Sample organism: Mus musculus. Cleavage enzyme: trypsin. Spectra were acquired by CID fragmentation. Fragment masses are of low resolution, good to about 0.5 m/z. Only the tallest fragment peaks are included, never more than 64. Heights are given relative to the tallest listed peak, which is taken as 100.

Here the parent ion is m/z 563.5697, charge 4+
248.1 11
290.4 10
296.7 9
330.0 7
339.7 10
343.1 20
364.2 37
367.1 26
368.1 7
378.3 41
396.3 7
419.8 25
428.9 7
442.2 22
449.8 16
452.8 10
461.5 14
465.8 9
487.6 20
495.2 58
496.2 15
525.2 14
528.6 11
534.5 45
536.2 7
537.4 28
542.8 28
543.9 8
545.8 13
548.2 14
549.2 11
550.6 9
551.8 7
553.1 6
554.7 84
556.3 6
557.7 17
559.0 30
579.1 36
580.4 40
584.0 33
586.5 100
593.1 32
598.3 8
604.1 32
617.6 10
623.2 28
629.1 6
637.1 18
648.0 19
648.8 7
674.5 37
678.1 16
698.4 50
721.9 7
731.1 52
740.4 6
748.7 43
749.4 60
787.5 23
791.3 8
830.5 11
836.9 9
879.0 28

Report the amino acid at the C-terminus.
R = arginine.

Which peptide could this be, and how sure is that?
[TMT6plex]-HQPYTTQVYLIVHVPAR (0.99)

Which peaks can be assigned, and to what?
248.1: b2++, 290.4: y5++, 339.7: y6++, 343.1: y3, 367.1: b1, 368.1: b1 M+1, 378.3: b4++, 396.3: y7++, 428.9: b5++, 442.2: y4, 452.8: y8++, 495.2: b2, 496.2: b2 M+1, 534.5: y9++, 559.0: p-H2O++++, 579.1: y5, 584.0: y10++, 586.5: y15+++, 593.1: b8++, 604.1: b13+++, 629.1: y16+++, 648.0: y11++, 674.5: b9++, 678.1: y6, 698.4: y12++, 721.9: b10-H2O++, 731.1: b10++, 749.4: y13++, 787.5: b11++, 791.3: y7, 830.5: y14++, 836.9: b12++, 879.0: y15++

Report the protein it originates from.
IgLON family member 5 (Iglon5, Q8HW98), residues 118 to 134.

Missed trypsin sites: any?
Missed sites: 0.

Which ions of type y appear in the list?
y3, y4, y5, y6, y7, y8, y9, y10, y11, y12, y13, y14, y15 and y16.

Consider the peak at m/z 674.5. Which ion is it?
m/z 674.5 is b9++: the first 9 residues (HQPYTTQVY), charge 2+.